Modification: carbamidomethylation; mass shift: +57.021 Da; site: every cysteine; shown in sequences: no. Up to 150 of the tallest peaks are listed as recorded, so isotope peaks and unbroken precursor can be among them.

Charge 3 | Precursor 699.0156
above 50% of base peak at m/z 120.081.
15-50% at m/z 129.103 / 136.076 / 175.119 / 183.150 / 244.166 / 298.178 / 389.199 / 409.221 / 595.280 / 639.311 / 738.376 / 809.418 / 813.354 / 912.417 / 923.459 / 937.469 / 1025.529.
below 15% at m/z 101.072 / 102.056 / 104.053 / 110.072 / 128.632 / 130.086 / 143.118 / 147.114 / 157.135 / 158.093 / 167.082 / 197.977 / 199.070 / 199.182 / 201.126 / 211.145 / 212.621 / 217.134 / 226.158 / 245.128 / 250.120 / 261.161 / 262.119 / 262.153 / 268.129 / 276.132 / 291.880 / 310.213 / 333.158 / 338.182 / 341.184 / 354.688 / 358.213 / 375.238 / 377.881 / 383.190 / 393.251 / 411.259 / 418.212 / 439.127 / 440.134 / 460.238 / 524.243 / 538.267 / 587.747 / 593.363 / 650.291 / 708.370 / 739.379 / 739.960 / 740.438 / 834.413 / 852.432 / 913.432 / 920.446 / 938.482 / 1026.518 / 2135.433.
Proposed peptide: HASLDALSGAFLVYCDLSR
Chance of being right: 0.99
Monoisotopic mass: 2094.0204 Da
Intensity explained: 52%
Cleavages seen: 13 of 18
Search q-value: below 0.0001
Precursor neutral mass: 2094.025 Da
Order taken from the database: H1-L4, S8-G9, C15-D16
Peak labels: 110.072 [H immonium]; 120.081 [F immonium]; 136.076 [Y immonium]; 158.093 [y1-NH3]; 175.119 [y1]; 201.126 [int(SL)]; 245.128 [y2-NH3]; 261.161 [int(FL)]; 262.153 [y2]; 354.688 [b7(2+)]; 358.213 [y3-NH3]; 375.238 [y3]; 389.199 [b8-H2O(2+)]; 409.221 [b4]; 439.127 [int(YCD)]; 440.134 [int(YCD)+i]; 524.243 [b5]; 595.280 [b6]; 650.291 [y5]; 708.370 [b7]; 813.354 [y6]; 834.413 [b9-H2O]; 852.432 [b9]; 912.417 [y7]; 923.459 [b10]; 1025.529 [y8]
Apparently also in the isolation window: FPIVTTVPSTIQAVTEAYR [z=3] - 338.182 [y2]; 639.311 [y5]; 738.376 [y6]; 809.418 [y7]; 937.469 [y8]

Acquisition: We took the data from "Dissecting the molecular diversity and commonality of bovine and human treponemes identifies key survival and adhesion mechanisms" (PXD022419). Recorded for this sample: material: cell pellet. Peptides were generated by digestion with trypsin. The measurements were made on Q Exactive.